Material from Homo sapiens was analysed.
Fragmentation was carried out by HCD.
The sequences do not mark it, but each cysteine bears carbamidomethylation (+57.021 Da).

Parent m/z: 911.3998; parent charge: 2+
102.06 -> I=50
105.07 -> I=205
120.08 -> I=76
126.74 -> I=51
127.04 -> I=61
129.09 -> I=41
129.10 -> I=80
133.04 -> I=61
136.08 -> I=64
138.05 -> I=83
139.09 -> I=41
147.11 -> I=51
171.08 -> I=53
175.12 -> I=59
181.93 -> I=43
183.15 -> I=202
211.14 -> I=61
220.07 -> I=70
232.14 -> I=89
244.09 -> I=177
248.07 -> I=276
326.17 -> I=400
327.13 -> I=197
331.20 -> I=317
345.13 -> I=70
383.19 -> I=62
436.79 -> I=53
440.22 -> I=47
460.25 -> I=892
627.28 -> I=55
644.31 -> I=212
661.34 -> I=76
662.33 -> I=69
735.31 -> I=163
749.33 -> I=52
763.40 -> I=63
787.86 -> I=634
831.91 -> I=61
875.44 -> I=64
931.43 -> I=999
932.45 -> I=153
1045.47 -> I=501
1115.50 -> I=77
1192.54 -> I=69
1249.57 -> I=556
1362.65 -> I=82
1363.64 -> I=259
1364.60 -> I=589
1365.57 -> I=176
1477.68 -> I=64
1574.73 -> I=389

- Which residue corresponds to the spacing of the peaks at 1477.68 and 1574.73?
  With a residue mass of 97.05, proline (P) matches the gap of 97.05.

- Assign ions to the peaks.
  imm(F) 120.08, imm(C(cam)) 133.04, y1 175.12, int PL-CO 183.15, int PL 211.14, a2 220.07, b2 248.07, int PLD 326.17, int PLDG 383.19, y4 460.25, int PLDGFN 644.31, y6 735.31, y14²⁺ 787.86, y8 931.43, y9 1045.47, y10 1192.54, y11 1249.57, y12 1364.60, y13 1477.68, y14 1574.73

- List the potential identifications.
  SCPLDGFNPVCDPSTR
Reliability: secure, 99%

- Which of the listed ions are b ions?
  b2.